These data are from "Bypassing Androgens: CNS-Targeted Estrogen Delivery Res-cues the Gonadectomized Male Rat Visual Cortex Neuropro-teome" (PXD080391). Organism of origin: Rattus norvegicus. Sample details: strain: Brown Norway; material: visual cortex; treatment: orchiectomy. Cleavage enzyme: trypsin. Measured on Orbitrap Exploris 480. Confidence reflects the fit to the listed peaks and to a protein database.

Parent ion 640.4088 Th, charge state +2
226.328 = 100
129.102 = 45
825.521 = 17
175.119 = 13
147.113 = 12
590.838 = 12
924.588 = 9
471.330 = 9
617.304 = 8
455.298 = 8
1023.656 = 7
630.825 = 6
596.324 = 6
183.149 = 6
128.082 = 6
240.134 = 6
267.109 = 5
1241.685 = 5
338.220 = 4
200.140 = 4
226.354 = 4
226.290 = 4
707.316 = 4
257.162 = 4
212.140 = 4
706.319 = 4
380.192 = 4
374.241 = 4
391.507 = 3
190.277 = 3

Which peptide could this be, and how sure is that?
KQVVPEKPVKK (almost certain)

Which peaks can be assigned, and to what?
147.113: y1 | 471.330: y4 | 825.521: y7 | 924.588: y8 | 1023.656: y9 | 257.162: b2 | 455.298: b4 | 129.102: y1-H2O | 240.134: b2-NH3 | 338.220: b3-H2O

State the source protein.
Activated RNA polymerase II transcriptional coactivator p15 (Sub1, Q63396), residues 29 to 39.

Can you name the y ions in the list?
y1, y4, y7, y8 and y9.

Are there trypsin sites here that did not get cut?
2 (after K1 and K10).

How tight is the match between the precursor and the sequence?
Using the theoretical m/z of 640.4085, one obtains an error of +0.5 ppm.